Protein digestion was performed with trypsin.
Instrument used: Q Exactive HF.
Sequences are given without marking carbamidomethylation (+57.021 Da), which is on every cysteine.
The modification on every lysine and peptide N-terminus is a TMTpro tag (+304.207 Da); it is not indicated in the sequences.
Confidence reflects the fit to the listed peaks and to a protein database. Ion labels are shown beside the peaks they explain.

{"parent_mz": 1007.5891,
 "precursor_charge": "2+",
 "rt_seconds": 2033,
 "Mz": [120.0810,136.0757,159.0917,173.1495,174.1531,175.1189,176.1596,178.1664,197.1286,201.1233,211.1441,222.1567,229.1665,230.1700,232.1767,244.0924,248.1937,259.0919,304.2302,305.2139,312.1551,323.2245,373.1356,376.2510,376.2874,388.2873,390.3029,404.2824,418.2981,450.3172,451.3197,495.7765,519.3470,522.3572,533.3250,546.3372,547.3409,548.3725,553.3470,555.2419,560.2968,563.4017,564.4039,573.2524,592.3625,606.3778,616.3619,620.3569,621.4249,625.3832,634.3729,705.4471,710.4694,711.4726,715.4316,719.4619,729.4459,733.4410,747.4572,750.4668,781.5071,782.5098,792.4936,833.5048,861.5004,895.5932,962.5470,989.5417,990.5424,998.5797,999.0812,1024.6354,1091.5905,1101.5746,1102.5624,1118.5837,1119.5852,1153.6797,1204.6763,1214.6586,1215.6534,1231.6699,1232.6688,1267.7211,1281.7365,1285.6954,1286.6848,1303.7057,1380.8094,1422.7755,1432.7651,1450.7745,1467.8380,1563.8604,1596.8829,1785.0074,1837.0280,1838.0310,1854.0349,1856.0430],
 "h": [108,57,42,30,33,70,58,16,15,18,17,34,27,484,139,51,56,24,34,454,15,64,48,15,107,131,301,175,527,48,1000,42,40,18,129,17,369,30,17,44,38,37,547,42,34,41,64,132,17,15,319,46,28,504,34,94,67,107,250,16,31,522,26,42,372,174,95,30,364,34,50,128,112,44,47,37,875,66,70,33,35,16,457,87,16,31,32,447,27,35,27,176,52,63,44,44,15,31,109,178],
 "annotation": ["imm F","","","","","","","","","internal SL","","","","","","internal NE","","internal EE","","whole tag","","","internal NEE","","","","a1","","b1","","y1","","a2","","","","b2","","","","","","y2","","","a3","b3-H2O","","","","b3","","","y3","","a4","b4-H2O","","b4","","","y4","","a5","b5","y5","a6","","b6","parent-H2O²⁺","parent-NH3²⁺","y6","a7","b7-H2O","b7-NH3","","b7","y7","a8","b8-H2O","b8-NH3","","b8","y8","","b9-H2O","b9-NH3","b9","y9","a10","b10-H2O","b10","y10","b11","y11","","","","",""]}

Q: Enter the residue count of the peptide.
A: Residues: 12.

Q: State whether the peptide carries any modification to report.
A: No.

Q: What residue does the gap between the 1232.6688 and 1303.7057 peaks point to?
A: Subtraction gives 71.0369, which matches the residue mass of alanine (A) (71.0371).

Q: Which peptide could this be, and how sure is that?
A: IESLNEEIAFLK - high

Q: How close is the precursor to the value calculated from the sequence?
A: theoretical_mz=1007.5894; error=-0.3 ppm.

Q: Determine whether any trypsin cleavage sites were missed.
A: No missed sites.

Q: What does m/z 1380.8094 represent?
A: Ion y9 is the peak at m/z 1380.8094: the last 9 residues (LNEEIAFLK), charge 1+.

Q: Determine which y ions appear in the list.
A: y1, y2, y3, y4, y5, y6, y7, y8, y9, y10 and y11.